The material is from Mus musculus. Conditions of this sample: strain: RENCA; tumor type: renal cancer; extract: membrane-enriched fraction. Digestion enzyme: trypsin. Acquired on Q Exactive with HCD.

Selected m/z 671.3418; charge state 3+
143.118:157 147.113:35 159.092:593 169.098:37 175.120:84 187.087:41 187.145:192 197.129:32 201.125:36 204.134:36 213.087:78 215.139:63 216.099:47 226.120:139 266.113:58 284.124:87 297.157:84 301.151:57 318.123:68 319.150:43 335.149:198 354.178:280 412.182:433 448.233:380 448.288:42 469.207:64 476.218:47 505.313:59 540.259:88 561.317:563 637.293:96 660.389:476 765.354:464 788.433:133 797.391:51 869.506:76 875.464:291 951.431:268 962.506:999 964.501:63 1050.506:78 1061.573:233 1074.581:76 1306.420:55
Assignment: DPAQPQQWVSSQVLLC(cam)R
ID confidence: high, 99%
Elemental formula: C87H138N26O27S | Theoretical neutral mass: 2010.9945 Da | Mass error: +4.5 ppm | Bond coverage: 14 of 16 | From protein: Transmembrane protein 201 (Tmem201, A2A8U2) | Position in protein: 106-122 | Species: Mus musculus | Observed mass: 2011.004 Da | Order not fixed by the main ion series: D1-P2, P5-Q6
Peaks accounted for: [(159.092, "imm W"), (169.098, "internal PA"), (175.120, "y1"), (213.087, "b2"), (216.099, "internal SQ"), (226.120, "internal QP"), (266.113, "b3-H2O"), (284.124, "b3"), (297.157, "internal PAQ"), (318.123, "y2-NH3"), (335.149, "y2"), (354.178, "internal QPQ"), (412.182, "b4"), (448.233, "y3"), (540.259, "internal PQQW"), (561.317, "y4"), (637.293, "b6"), (660.389, "y5"), (765.354, "b7"), (788.433, "y6"), (875.464, "y7"), (951.431, "b8"), (962.506, "y8"), (1050.506, "b9"), (1061.573, "y9")]